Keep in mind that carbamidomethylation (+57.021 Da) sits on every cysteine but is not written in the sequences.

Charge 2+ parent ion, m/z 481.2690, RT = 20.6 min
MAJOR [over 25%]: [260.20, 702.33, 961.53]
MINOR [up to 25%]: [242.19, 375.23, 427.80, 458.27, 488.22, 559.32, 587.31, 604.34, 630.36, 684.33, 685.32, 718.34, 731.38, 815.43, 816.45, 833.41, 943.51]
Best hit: RLTSEDLK (confident)
Mods: none
Molecular formula: C40H72N12O15
Monoisotopic mass: 960.5240 Da
Matched peaks: y2-H2O 242.19, y2 260.20, y3 375.23, b4 458.27, a5 559.32, b5 587.31, b6-H2O 684.33, b6-NH3 685.32, b6 702.33, b7 815.43, prec 961.53

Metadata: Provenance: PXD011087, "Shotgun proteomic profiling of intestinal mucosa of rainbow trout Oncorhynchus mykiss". The sample originates from Oncorhynchus mykiss. Enzymatic digestion was performed using trypsin. Recorded on TripleTOF 5600.